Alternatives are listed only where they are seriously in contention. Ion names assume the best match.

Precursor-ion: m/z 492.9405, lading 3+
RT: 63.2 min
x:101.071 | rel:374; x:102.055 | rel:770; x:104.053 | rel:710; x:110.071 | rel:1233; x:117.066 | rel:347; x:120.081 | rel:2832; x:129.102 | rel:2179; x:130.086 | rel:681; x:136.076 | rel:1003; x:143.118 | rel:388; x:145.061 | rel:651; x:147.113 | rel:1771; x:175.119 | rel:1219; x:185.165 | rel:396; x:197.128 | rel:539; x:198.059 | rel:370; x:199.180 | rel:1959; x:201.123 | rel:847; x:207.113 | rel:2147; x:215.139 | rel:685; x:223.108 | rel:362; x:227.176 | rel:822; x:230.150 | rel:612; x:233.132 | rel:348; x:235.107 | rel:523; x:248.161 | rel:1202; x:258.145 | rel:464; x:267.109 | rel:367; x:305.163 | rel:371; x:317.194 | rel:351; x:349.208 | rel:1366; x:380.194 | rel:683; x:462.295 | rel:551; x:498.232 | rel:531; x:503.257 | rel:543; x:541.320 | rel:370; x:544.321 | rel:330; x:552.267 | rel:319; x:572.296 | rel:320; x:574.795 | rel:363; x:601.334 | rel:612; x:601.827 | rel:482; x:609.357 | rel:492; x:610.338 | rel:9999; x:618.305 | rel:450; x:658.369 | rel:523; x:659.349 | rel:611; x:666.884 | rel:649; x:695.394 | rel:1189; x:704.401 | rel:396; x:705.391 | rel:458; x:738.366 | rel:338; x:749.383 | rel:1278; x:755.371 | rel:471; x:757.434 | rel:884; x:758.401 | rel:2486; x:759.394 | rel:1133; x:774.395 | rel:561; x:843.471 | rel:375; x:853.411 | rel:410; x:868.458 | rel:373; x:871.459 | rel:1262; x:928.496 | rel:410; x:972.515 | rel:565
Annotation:
147.113  y1+ +K
248.161  y2+ +T
349.208  y3+ +T
462.295  y4+ +I
609.357  y5+ +F
610.338  y10++
666.884  y11++ +I
695.394  y12++ +G
145.061  b2+ +SG
258.145  b3+ +I
755.371  b7+
868.458  b8+ +L
129.102  y1-H2O+
130.086  y1-NH3+
601.334  y10-H2O++
601.827  y10-NH3++
658.369  y11-NH3++
117.066  a2+
230.150  a3+
197.128  internal-IT-H2O
215.139  internal-IT
498.232  internal-PRED
102.055  imm E
120.081  imm F
Sequence: SGIPREDLFITTK - 99%
Theoretical neutral mass: 1475.7984 Da
Error: +0.9 ppm
Share of listed intensity explained: 51%
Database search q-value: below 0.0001

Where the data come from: Digestion: trypsin. Fragmentation by HCD; spectra measured on Orbitrap Exploris 480.